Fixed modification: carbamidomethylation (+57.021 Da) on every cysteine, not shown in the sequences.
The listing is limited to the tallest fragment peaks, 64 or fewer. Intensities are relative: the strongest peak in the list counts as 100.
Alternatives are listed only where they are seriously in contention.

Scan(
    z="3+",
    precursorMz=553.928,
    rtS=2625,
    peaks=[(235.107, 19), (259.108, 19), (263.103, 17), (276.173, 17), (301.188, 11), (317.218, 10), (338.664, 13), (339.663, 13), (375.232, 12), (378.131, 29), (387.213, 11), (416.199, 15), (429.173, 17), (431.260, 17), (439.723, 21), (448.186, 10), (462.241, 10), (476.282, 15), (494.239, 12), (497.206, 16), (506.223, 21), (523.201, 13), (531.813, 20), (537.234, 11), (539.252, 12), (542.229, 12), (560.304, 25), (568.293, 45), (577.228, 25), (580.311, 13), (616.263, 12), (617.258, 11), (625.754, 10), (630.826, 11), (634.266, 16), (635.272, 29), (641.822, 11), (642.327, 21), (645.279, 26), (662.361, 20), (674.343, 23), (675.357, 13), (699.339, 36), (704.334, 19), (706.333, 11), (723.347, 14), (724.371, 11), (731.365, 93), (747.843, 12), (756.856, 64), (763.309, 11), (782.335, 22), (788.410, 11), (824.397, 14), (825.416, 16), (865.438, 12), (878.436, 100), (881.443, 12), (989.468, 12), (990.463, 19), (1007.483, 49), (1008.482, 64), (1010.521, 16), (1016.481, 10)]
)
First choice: FDDFKQ[Deamidated]FGNENAVK (prob. 0.99)
Chemical formula: C75H106N18O25 | Theoretical neutral mass: 1658.7577 Da | Matched intensity: 55% | Bonds covered: 11 of 13 | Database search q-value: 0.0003 | Measured neutral mass: 1658.762 Da
Labelled peaks: 878.436 y8 | 731.365 y7 | 756.856 y13^2+ | 1007.483 y9 | 568.293 y10^2+ | 699.339 y12^2+ | 635.272 b5-H2O | 378.131 b3 | 560.304 y5 | 674.343 y6 | 782.335 b6 | 506.223 int. DDFK | 439.723 y8^2+ | 235.107 a2 | 990.463 y9-NH3 | 429.173 int. NENA | 276.173 int. FK | 431.260 y4 | 263.103 b2 | 989.468 y9-H2O | 542.229 b9-NH3^2+ | 747.843 y13-H2O^2+ | 641.822 y11^2+ | 448.186 int. Q[Deamidated]FGN | 317.218 y3

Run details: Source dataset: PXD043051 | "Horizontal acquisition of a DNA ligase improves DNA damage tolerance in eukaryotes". The sample was prepared from Adineta vaga. Proteolysis: trypsin. MS instrument: timsTOF Pro.